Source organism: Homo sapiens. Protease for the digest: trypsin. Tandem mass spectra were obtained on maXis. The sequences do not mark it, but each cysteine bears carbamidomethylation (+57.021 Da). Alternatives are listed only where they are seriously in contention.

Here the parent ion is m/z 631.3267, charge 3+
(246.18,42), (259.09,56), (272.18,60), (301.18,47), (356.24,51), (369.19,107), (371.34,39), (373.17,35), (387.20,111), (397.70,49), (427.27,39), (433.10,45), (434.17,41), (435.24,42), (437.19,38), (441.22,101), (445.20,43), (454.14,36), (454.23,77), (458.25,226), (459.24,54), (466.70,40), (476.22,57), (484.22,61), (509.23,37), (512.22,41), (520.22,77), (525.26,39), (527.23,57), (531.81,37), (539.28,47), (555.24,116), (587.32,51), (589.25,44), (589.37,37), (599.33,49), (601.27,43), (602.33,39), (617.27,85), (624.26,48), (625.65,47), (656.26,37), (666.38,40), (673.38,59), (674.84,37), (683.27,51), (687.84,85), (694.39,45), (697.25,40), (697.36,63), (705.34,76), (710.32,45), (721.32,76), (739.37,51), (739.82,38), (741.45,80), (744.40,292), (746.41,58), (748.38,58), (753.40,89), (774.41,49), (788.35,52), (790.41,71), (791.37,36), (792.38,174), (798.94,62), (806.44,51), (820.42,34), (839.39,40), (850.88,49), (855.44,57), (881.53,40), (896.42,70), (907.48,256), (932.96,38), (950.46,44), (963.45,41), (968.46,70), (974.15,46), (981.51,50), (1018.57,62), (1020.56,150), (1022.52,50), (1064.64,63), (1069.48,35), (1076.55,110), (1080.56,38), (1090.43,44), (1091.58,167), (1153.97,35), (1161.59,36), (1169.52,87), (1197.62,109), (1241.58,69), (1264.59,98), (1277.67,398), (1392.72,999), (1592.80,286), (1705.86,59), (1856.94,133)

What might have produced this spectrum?
WLSIN[Deamidated]GEAIYASKPWR (98%)

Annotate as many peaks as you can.
a2+ (272.18); b3-H2O+ (369.19); int SIN[Deamidated]G (373.17); b3+ (387.20); y3-NH3+ (441.22); y7++ (454.23); y3+ (458.25); precursor-NH3+++ (625.65); y5+ (673.38); y12-H2O++ (687.84); y6+ (744.40); y13++ (753.40); y7+ (907.48); b9-NH3+ (968.46); y8+ (1020.56); y9+ (1091.58); y11+ (1277.67); y14+ (1592.80); y15+ (1705.86)